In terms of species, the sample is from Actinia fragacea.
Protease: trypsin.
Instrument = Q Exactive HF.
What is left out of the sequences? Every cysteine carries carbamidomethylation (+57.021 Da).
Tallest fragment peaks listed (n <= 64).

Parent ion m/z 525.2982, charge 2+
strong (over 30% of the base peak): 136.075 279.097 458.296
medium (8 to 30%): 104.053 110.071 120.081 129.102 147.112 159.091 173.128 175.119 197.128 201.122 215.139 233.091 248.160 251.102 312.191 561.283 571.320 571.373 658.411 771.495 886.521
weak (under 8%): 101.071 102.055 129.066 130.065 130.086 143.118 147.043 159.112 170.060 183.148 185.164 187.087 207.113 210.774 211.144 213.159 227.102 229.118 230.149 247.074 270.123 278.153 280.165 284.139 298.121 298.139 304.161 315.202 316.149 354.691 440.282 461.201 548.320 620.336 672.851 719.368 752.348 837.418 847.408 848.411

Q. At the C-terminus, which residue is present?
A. Lysine [K].

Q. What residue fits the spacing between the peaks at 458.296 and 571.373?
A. The gap comes to 113.077. The residue that fits is leucine or isoleucine (L/I), residue mass 113.084.

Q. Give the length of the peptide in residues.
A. 9 residues in total.

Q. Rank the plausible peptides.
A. YDLSIPITK
Confidence: 99%

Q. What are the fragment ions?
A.
mz,ion
129.102,y1-H2O
130.086,y1-NH3
136.075,imm(Y)
147.112,y1
173.128,int(LS-CO)
183.148,int(IP-CO)
197.128,int(IT-H2O)
201.122,int(LS)
211.144,int(IP)
215.139,int(IT)
229.118,int(DL)
230.149,y2-H2O
248.160,y2
251.102,a2
279.097,b2
298.139,int(DLS-H2O)
312.191,int(PIT)
316.149,int(DLS)
440.282,y4-H2O
458.296,y4
461.201,b4-H2O
571.373,y5
658.411,y6
771.495,y7
886.521,y8

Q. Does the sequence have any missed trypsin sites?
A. None were missed.